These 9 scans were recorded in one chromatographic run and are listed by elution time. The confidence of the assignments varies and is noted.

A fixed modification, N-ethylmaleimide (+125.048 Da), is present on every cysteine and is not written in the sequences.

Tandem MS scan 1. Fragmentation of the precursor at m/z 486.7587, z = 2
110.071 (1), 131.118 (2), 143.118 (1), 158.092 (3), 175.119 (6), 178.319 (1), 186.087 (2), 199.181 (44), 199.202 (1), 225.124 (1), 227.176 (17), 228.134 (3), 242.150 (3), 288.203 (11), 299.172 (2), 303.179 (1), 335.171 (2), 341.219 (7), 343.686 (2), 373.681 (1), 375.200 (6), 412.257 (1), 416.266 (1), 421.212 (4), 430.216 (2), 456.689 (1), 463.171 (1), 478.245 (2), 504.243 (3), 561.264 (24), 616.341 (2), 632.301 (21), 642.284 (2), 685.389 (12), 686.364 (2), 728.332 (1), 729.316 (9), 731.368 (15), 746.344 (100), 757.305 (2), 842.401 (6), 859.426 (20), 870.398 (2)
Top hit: ILNAGEAER
Confidence: almost certain
Share of listed intensity explained: 81%
Bonds covered: 7 of 8
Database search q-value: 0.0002
Protein's organism: Rhodotorula toruloides
Residues the ladder does not order: A7-E8
Annotation:
m/z 158.092: y1-NH3
m/z 175.119: y1
m/z 186.087: int NA
m/z 199.181: a2
m/z 227.176: b2
m/z 228.134: int LN
m/z 299.172: int LNA
m/z 341.219: b3
m/z 373.681: y7++
m/z 375.200: y3
m/z 412.257: b4
m/z 421.212: y8-H2O++
m/z 430.216: y8++
m/z 478.245: prec-NH3++
m/z 504.243: y4
m/z 561.264: y5
m/z 632.301: y6
m/z 728.332: y7-H2O
m/z 729.316: y7-NH3
m/z 746.344: y7
m/z 842.401: y8-NH3
m/z 859.426: y8

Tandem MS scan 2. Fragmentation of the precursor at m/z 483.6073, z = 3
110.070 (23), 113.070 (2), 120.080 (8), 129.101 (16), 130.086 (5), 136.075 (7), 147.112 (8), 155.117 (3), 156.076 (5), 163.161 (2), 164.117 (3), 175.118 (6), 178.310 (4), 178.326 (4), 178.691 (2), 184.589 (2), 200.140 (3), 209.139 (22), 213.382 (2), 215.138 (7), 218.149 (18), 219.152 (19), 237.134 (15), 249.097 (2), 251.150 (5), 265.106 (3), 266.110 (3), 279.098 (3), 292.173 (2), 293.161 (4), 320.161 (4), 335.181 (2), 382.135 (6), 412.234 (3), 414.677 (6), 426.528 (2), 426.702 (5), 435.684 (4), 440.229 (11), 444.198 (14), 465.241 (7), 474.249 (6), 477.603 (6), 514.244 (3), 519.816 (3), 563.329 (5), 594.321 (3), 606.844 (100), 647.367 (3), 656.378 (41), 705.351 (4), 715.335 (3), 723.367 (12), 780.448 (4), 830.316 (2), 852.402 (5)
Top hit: HVSSGALGLRQPAR
Confidence: highly likely
Share of listed intensity explained: 48%
Bonds covered: 5 of 13
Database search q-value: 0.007
Residues the ladder does not order: G5-A13
Annotation:
m/z 110.070: Imm-H
m/z 175.118: y1
m/z 209.139: a2
m/z 237.134: b2
m/z 477.603: prec-H2O+++
m/z 519.816: y10++
m/z 563.329: y11++
m/z 606.844: y12++
m/z 647.367: y13-H2O++
m/z 656.378: y13++
m/z 780.448: y7-NH3

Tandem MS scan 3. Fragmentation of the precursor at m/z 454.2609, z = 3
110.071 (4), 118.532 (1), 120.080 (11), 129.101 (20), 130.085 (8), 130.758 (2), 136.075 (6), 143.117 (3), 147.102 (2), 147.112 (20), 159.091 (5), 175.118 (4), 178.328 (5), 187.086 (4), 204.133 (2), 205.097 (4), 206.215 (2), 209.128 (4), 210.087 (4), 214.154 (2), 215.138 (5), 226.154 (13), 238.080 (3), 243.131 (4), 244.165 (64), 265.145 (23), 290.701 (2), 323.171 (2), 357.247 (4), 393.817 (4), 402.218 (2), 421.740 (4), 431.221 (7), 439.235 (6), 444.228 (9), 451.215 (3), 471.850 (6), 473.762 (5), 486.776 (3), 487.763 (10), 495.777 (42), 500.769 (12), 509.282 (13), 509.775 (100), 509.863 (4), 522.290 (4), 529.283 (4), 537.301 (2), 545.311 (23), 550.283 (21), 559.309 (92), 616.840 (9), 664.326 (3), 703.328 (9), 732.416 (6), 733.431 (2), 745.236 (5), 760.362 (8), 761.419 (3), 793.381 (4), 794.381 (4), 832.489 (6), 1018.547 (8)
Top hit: RRTDFAGTIVPK
Confidence: highly likely
Share of listed intensity explained: 59%
Bonds covered: 4 of 11
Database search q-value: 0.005
Residues the ladder does not order: R1-D4, F5-I9
Annotation:
m/z 120.080: Imm-F
m/z 129.101: y1-H2O
m/z 130.085: y1-NH3
m/z 147.112: y1
m/z 215.138: int TI
m/z 226.154: y2-H2O
m/z 244.165: y2
m/z 265.145: b4++
m/z 444.228: b8-H2O++
m/z 500.769: b9-H2O++
m/z 509.775: b9++
m/z 529.283: b4
m/z 559.309: b10++
m/z 832.489: y8
m/z 1018.547: b9

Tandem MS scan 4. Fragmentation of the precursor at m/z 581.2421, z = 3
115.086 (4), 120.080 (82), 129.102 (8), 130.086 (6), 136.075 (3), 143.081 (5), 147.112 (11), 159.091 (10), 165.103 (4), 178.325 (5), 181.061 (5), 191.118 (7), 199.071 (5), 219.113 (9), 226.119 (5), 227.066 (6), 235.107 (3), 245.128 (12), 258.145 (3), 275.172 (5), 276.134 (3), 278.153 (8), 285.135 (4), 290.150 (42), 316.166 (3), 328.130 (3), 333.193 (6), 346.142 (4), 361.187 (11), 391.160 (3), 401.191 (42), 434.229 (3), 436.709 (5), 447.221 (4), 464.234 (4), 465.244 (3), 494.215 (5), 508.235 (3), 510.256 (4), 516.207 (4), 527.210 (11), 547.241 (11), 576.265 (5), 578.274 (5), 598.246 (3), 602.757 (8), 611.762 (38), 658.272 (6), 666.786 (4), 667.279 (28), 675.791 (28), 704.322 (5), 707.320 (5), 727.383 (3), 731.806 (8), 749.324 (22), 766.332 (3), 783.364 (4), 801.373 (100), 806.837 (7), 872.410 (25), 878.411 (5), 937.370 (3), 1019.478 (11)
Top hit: EDFQERDDENWMK
Confidence: almost certain
Share of listed intensity explained: 43%
Bonds covered: 11 of 12
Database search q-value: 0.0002
Residues the ladder does not order: none
Annotation:
m/z 120.080: Imm-F
m/z 129.102: y1-H2O
m/z 130.086: y1-NH3
m/z 147.112: y1
m/z 159.091: Imm-W
m/z 227.066: b2-H2O
m/z 276.134: int FQ
m/z 278.153: y2
m/z 391.160: int DFQ
m/z 464.234: y3
m/z 516.207: int ERDD
m/z 547.241: y8++
m/z 578.274: y4
m/z 602.757: y9-H2O++
m/z 611.762: y9++
m/z 666.786: y10-H2O++
m/z 667.279: y10-NH3++
m/z 675.791: y10++
m/z 707.320: y5
m/z 749.324: y11++
m/z 806.837: y12++
m/z 937.370: y7

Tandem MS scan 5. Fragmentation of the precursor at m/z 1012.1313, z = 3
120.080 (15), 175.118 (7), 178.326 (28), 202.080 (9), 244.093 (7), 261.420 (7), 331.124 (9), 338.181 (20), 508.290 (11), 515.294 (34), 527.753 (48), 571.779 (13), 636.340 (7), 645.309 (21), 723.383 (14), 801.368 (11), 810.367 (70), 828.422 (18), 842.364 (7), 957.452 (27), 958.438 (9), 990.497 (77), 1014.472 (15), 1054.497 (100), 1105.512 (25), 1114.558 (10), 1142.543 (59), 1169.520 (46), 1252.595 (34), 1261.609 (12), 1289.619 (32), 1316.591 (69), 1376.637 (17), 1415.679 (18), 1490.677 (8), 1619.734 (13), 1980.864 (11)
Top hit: SSALRPTDEGQFSNEVFDPSM[Oxidation]SQAVYR
Confidence: almost certain
Share of listed intensity explained: 90%
Bonds covered: 17 of 26
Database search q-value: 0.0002
Residues the ladder does not order: S1-R5, P6-D8, P19-M21, A24-V25
Annotation:
m/z 120.080: Imm-F
m/z 175.118: y1
m/z 244.093: int NE
m/z 331.124: int SNE
m/z 338.181: y2
m/z 508.290: y4
m/z 515.294: b5
m/z 527.753: y9++
m/z 571.779: b11++
m/z 636.340: y5
m/z 645.309: b12++
m/z 723.383: y6
m/z 801.368: b15-H2O++
m/z 810.367: b15++
m/z 828.422: b8
m/z 957.452: b9
m/z 990.497: y9-CH4SO
m/z 1014.472: b10
m/z 1054.497: y9
m/z 1142.543: b11
m/z 1169.520: y10
m/z 1252.595: y11-CH4SO
m/z 1261.609: a12
m/z 1289.619: b12
m/z 1316.591: y11
m/z 1376.637: b13
m/z 1415.679: y12
m/z 1490.677: b14
m/z 1619.734: b15
m/z 1980.864: b18

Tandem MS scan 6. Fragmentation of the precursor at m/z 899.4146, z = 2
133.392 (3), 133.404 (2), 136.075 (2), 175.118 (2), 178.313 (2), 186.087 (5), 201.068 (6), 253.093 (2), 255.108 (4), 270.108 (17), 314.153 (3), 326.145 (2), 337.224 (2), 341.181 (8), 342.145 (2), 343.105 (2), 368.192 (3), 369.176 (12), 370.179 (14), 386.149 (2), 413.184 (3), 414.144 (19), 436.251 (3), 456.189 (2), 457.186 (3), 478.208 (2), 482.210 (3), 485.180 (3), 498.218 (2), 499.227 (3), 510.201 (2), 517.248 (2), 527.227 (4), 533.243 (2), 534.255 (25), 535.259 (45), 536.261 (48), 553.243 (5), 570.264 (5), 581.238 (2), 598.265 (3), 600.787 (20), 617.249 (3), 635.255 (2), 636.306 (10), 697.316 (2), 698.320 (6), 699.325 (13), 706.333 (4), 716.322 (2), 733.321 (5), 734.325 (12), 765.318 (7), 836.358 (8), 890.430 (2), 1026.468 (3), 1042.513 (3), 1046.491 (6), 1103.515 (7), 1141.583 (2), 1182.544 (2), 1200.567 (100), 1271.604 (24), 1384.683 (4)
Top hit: ANCIAPGPIAGTEGMDR
Confidence: almost certain
Share of listed intensity explained: 47%
Bonds covered: 10 of 16
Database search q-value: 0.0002
Residues the ladder does not order: A1-N2, P8-I9, G11-E13, G14-D16
Annotation:
m/z 175.118: y1
m/z 186.087: b2
m/z 343.105: int NC
m/z 386.149: a3
m/z 413.184: int CIA
m/z 414.144: b3
m/z 456.189: int NCI
m/z 478.208: y4
m/z 510.201: b4-NH3
m/z 527.227: b4
m/z 581.238: b5-NH3
m/z 598.265: b5
m/z 600.787: y12++
m/z 636.306: y13++
m/z 734.325: b7-H2O
m/z 765.318: y7
m/z 836.358: y8
m/z 1046.491: y10
m/z 1103.515: y11
m/z 1200.567: y12
m/z 1271.604: y13
m/z 1384.683: y14

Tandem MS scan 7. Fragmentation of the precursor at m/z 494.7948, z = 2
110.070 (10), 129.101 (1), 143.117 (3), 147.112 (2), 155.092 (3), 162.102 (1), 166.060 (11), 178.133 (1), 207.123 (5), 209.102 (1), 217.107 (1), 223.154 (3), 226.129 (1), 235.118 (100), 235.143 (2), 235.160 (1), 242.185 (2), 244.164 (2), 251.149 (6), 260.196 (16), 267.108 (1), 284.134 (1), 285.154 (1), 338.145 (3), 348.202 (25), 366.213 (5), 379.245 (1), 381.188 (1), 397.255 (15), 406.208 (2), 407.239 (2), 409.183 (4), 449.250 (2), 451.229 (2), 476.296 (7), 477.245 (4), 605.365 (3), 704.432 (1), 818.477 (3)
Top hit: GLNVLFTPK
Confidence: highly likely
Share of listed intensity explained: 8%
Bonds covered: 5 of 8
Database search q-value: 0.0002
Residues the ladder does not order: G1-L2, L5-T7
Annotation:
m/z 129.101: y1-H2O
m/z 143.117: a2
m/z 147.112: y1
m/z 244.164: y2
m/z 285.154: b3
m/z 366.213: b4-H2O
m/z 605.365: y5
m/z 704.432: y6
m/z 818.477: y7

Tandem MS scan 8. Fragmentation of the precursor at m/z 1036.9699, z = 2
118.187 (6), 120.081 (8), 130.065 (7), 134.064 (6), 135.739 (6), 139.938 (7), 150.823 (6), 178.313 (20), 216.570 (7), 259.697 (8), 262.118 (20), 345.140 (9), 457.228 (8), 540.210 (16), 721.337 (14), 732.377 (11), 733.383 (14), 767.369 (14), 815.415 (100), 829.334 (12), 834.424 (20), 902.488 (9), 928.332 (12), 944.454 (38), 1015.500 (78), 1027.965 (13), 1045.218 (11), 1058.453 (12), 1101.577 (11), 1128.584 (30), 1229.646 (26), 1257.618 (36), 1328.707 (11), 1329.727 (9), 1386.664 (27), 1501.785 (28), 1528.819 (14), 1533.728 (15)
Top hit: FNYDFEEIAEPSTFHAR
Confidence: almost certain
Share of listed intensity explained: 60%
Bonds covered: 8 of 16
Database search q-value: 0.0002
Residues the ladder does not order: F1-N2, Y3-D4, P11-R17
Annotation:
m/z 120.081: Imm-F
m/z 262.118: b2
m/z 540.210: b4
m/z 767.369: y13++
m/z 815.415: y7
m/z 928.332: b7-NH3
m/z 944.454: y8
m/z 1015.500: y9
m/z 1027.965: prec-H2O++
m/z 1058.453: b8
m/z 1128.584: y10
m/z 1257.618: y11
m/z 1386.664: y12
m/z 1533.728: y13

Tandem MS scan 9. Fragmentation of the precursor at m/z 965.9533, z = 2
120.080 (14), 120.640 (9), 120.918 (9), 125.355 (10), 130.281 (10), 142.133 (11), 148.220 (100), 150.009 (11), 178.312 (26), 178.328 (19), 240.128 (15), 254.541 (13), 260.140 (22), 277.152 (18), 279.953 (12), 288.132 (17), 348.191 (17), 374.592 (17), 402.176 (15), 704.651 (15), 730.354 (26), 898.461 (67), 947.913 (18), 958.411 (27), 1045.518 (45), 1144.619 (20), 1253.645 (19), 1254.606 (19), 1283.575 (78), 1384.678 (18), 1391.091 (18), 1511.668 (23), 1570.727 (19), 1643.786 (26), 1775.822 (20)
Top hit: TWGVDCVFPSSAGPAPSK
Confidence: about even
Annotation:
m/z 120.080: Imm-F
m/z 260.140: a2
m/z 288.132: b2
m/z 898.461: y10
m/z 1045.518: y11
m/z 1144.619: y12
m/z 1511.668: b14-H2O
m/z 1643.786: y16

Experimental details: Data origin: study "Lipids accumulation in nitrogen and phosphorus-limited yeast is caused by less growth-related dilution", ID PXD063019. Organisms in this study: Yarrowia lipolytica and Rhodotorula toruloides. Sample details: strain: IFO0880; material: cells; method: label-free data-dependent acquisition, Orbitrap Fusion Lumos. The digesting enzyme was trypsin. Fragmentation by HCD.